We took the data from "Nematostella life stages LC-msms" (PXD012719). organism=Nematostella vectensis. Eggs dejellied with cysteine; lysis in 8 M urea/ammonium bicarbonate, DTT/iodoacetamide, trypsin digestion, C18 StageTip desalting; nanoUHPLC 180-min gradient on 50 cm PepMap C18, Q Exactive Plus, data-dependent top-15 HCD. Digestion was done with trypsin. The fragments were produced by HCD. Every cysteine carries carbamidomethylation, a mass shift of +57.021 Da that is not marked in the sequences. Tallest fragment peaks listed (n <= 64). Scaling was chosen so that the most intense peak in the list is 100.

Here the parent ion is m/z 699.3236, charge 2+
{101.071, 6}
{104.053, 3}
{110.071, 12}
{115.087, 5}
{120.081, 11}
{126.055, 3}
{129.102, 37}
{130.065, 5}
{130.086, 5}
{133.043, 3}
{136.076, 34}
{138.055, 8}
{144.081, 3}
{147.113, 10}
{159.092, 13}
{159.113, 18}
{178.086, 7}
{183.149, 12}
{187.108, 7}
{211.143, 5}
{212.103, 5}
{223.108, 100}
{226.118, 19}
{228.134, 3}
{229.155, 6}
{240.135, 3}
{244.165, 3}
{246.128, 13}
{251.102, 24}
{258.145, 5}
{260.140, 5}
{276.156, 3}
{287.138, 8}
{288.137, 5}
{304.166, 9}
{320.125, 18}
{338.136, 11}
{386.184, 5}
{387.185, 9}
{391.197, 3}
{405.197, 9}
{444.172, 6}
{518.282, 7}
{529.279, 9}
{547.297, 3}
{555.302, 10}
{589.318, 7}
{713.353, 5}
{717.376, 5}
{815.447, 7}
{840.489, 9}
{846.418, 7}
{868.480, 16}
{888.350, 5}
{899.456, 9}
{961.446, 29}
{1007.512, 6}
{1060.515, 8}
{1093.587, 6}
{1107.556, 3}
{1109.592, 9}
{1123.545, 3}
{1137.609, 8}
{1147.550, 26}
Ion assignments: 223.108 a(2); 129.102 y(1)-H2O; 136.076 imm(Y); 961.446 y(8); 1147.550 y(10); 251.102 b(2); 159.113 SV-CO internal; 320.125 b(3)-H2O; 338.136 b(3); 147.113 y(1); 405.197 y(3); 387.185 y(3)-H2O; 1060.515 y(9); 187.108 SV internal; 589.318 y(5); 518.282 y(4); 846.418 y(7); 101.071 imm(Q); 444.172 DEQA internal; 130.086 y(1)-NH3; 717.376 y(6); 258.145 y(2)-H2O; 276.156 y(2)
Peptide: SYSVDEQALEEK 0.99
Precursor mass error: -2.3 ppm
Intensity explained: 58%
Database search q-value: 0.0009
Neutral mass: 1396.633 Da
Order not shown by the fragments: S1-Y2